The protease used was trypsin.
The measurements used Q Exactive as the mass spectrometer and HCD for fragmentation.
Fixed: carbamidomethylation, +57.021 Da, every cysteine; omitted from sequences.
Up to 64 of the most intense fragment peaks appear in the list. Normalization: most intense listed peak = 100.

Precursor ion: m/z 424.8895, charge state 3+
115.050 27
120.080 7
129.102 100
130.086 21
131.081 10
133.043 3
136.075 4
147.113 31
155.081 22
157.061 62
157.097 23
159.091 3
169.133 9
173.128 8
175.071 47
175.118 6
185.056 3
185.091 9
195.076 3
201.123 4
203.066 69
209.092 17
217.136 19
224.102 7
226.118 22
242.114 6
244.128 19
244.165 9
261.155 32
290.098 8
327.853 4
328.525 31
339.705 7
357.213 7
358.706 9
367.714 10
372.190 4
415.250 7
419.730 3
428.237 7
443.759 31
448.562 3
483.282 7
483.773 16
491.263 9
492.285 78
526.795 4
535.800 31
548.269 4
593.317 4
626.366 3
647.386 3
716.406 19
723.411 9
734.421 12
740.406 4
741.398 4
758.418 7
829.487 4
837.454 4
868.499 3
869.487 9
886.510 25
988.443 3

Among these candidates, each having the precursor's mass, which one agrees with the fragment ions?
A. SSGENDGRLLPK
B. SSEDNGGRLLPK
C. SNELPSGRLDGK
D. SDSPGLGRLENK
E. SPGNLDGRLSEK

The answer is D, SDSPGLGRLENK. Matching the b and y ions to the spectrum gives 4 for A, 4 for B, 2 for C, 14 for D and 4 for E.

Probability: 99%
Assignments:
147.113,y1
261.155,y2
131.081,y2(2+)
716.406,y6
358.706,y6(2+)
829.487,y7
415.250,y7(2+)
886.510,y8
443.759,y8(2+)
492.285,y9(2+)
328.525,y9(3+)
535.800,y10(2+)
593.317,y11(2+)
203.066,b2
290.098,b3
129.102,y1-18
130.086,y1-17
244.128,y2-17
372.190,y3-18
868.499,y8-18
869.487,y8-17
483.282,y9-18(2+)
483.773,y9-17(2+)
526.795,y10-18(2+)
185.056,b2-18
175.071,a2
155.081,PG internal
157.097,SP-28 internal
185.091,SP internal
224.102,SPG-18 internal
242.114,SPG internal